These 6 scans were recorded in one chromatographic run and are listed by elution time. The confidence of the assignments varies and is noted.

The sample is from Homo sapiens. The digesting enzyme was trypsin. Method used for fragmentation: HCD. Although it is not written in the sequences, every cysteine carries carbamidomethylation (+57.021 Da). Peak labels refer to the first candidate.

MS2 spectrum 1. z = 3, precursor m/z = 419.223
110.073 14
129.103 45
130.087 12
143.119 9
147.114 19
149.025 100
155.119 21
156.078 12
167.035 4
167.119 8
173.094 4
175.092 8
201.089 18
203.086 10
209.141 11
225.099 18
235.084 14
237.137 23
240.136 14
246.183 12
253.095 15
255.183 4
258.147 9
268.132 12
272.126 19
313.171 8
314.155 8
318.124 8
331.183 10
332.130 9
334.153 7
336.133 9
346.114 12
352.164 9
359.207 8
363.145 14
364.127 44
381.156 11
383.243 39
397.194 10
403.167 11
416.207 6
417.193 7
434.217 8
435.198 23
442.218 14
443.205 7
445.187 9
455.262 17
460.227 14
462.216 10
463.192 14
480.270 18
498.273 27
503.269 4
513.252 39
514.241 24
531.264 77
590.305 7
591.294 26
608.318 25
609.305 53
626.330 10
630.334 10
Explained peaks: 110.073 is imm. H, 129.103 is y1-H2O, 130.087 is y1-NH3, 147.114 is y1, 246.183 is y2, 272.126 is int AEA, 313.171 is b3-H2O, 314.155 is b3-NH3, 331.183 is b3, 332.130 is int MAE, 352.164 is int N(deam)HV, 381.156 is int QN(deam)H, 383.243 is y3, 403.167 is int MAEA, 442.218 is b4-H2O, 460.227 is b4, 498.273 is y4, 503.269 is a5, 513.252 is b5-H2O, 514.241 is b5-NH3, 531.264 is b5, 609.305 is y5-NH3, 626.330 is y5, 630.334 is b6
Putative IDs:
1. KMAEAVQN(deam)HVK (near certain)
Mods: deamidation on N8
Share of listed intensity explained: 45%

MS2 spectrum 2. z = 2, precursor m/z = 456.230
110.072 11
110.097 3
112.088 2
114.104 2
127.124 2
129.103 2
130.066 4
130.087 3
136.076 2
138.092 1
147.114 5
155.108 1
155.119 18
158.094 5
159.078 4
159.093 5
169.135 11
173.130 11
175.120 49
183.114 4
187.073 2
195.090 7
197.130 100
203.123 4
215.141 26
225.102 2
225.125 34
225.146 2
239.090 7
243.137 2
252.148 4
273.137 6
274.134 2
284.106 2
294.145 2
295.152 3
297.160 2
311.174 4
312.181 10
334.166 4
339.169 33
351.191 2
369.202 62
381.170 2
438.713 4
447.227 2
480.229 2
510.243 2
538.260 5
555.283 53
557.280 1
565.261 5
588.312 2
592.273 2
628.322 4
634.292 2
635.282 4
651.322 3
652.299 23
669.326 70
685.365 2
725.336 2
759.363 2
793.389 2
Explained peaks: 110.072 is imm. H, 112.088 is imm. R-NH3, 158.094 is y1-NH3, 159.093 is imm. W, 175.120 is y1, 195.090 is int GH, 215.141 is a2, 225.125 is b2-H2O, 243.137 is b2, 295.152 is y2-NH3, 312.181 is y2, 339.169 is b3-H2O, 351.191 is y3-H2O, 369.202 is y3, 381.170 is int WGH, 447.227 is precursor-H2O++, 538.260 is y4-NH3, 555.283 is y4, 652.299 is y5-NH3, 669.326 is y5
Putative IDs:
1. (ac)-SLNWGHR (near certain)
Mods: acetylation on the N-terminus
Share of listed intensity explained: 62%

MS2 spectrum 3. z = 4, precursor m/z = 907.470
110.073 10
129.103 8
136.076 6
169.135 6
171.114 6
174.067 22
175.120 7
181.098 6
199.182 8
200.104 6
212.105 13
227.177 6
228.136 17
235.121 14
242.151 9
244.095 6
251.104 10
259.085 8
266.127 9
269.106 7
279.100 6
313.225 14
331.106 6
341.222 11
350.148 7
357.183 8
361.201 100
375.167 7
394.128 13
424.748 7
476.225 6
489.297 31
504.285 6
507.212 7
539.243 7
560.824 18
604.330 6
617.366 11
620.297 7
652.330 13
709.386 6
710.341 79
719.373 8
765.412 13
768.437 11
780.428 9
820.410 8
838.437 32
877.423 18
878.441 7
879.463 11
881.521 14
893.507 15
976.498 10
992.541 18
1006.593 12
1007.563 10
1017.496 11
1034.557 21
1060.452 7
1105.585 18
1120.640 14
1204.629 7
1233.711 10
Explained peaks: 110.073 is imm. H, 136.076 is imm. Y, 175.120 is y1, 228.136 is int LGG, 341.222 is int LLGG, 350.148 is int PHD, 361.201 is y2, 375.167 is int PNY, 476.225 is y3, 560.824 is b11++, 617.366 is b12++, 709.386 is b6, 710.341 is y5, 780.428 is b7, 893.507 is b8, 1006.593 is b9, 1017.496 is y8-NH3, 1120.640 is b11, 1204.629 is y10, 1233.711 is b12
Putative IDs:
1. KLMHQAALLGGLIQDAPNYGW(ox)EVAQPVPHDWR (likely)
2. KLMHQAALLGGLIQDAP(ox)NYGWEVAQPVPHDWR (long shot)
Too few site-determining ions to place the modification firmly.

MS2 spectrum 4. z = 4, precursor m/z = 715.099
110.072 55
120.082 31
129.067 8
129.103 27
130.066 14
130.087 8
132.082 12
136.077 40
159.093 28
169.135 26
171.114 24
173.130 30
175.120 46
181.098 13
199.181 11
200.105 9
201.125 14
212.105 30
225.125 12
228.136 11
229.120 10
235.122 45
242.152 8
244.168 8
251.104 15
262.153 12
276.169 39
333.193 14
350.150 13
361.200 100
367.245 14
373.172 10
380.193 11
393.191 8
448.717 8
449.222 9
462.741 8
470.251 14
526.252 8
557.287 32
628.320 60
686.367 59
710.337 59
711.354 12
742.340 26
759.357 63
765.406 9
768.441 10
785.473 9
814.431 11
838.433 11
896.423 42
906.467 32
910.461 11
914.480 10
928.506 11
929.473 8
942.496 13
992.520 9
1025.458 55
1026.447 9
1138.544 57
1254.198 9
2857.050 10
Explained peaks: 110.072 is imm. H, 120.082 is imm. F, 175.120 is y1, 225.125 is b2-H2O, 276.169 is y2, 333.193 is y3, 361.200 is int RGF, 380.193 is y10+++, 448.717 is y8++, 449.222 is y8++ isotope, 470.251 is y4, 557.287 is y5, 628.320 is y6, 686.367 is int PLRGFD, 742.340 is y7-NH3, 759.357 is y7, 896.423 is y8, 910.461 is b8-H2O, 928.506 is b8, 1025.458 is y9, 1138.544 is y10
Putative IDs:
1. (ac)-SIPLRGFDQQMSSMVIEHMASHGTR (very likely)
Mods: acetylation on the N-terminus
Share of listed intensity explained: 52%

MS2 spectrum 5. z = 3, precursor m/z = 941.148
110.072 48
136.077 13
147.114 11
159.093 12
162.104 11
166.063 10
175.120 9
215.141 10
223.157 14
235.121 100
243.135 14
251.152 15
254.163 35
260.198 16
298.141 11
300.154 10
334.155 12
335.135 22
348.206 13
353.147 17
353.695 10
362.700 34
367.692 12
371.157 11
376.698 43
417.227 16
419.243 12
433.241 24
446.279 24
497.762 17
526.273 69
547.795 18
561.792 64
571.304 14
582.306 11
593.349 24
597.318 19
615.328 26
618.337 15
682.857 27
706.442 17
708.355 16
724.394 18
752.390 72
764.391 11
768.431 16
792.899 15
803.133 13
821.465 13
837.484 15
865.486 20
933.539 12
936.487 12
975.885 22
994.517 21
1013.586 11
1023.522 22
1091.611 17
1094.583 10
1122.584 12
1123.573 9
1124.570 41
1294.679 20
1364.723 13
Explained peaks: 110.072 is imm. H, 136.077 is imm. Y, 147.114 is y1, 159.093 is imm. W, 215.141 is int IT, 223.157 is int HI-CO, 243.135 is int IE, 251.152 is int HI, 254.163 is b2, 260.198 is y2, 334.155 is int FW, 367.692 is b6-H2O++, 376.698 is b6++, 417.227 is b3, 433.241 is b7++, 446.279 is y3, 497.762 is b8++, 526.273 is b9++, 561.792 is b10++, 593.349 is y4, 597.318 is b5-H2O, 615.328 is b5, 618.337 is b11++, 682.857 is b12++, 724.394 is a6, 752.390 is b6, 764.391 is b13++, 792.899 is b14++, 821.465 is y6, 936.487 is y7, 994.517 is b8, 1023.522 is y8, 1094.583 is a10, 1122.584 is b10, 1124.570 is y9, 1294.679 is y11
Putative IDs:
1. PRYPTHIEGALEYGITSDDIFWLK (near certain)
Mods: none
Share of listed intensity explained: 63%

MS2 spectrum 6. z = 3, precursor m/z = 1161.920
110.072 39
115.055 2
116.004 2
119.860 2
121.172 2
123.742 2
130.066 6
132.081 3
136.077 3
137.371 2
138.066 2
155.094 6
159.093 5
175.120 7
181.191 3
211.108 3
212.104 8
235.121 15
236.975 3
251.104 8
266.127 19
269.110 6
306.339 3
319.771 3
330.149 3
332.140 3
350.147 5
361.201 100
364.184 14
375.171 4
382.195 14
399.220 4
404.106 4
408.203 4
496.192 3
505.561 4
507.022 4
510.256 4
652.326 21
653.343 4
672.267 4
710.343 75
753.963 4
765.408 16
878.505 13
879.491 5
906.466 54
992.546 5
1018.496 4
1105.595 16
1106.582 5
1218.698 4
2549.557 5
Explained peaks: 110.072 is imm. H, 136.077 is imm. Y, 159.093 is imm. W, 175.120 is y1, 235.121 is int PH, 266.127 is int HQ, 269.110 is int MH, 350.147 is int PHD, 361.201 is y2, 364.184 is b3-H2O, 382.195 is b3, 408.203 is int HQAA, 510.256 is b4, 652.326 is b6, 710.343 is y5, 765.408 is b7, 878.505 is b8, 906.466 is y7, 992.546 is b10, 1218.698 is b12
Putative IDs:
1. LMHQAALLGGLIQDAPN(deam)YGWEVAQPVPHDWR (long shot)
2. LMHQAALLGGLIQDAPNYGWEVAQ(deam)PVPHDWR (long shot)
3. LMHQAALLGGLIQ(deam)DAPNYGWEVAQPVPHDWR (long shot)
Too few site-determining ions to place the modification firmly.